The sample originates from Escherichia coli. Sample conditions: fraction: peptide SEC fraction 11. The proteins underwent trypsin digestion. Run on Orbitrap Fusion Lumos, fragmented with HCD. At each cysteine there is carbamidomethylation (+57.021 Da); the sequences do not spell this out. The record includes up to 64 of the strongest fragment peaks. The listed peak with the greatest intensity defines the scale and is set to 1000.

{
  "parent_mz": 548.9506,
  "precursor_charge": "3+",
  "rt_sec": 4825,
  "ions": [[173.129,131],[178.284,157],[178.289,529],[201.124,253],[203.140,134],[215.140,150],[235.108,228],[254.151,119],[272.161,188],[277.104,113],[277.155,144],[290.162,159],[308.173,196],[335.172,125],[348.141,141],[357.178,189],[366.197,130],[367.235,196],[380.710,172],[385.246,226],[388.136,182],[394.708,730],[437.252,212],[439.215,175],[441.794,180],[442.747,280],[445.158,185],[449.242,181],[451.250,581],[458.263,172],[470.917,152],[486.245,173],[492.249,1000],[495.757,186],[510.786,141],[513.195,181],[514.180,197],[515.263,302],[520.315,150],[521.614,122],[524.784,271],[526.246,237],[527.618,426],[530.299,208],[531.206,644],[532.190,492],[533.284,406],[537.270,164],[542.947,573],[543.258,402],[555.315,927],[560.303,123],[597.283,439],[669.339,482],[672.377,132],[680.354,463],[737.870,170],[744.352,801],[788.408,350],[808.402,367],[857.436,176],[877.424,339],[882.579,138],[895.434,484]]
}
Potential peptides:
* GIHTLEHLFAGFM[+15.9949]R [0.90]
Mods: oxidation on M13 | Elemental formula: C75H113N21O19S | Error: +3.5 ppm | Bond coverage: 6 of 13 | Source protein: S-ribosylhomocysteine lyase (luxS, Q8X902) | Position in protein: 52-65 | Species: Escherichia coli | Neutral mass: 1643.830 Da | Residues the ladder does not order: G1-I2, T4-H7, G11-R14
Identified fragments: 290.162 is b3-H2O, 308.173 is b3, 394.708 is b7++, 451.250 is b8++, 492.249 is y12+++, 524.784 is b9++, 526.246 is y4, 527.618 is precursor-CH4SO+++, 533.284 is y5-CH4SO, 542.947 is precursor-H2O+++, 560.303 is b10++, 597.283 is y5, 669.339 is y11++, 680.354 is y6-CH4SO, 737.870 is y12++, 744.352 is y6, 788.408 is b7, 857.436 is y7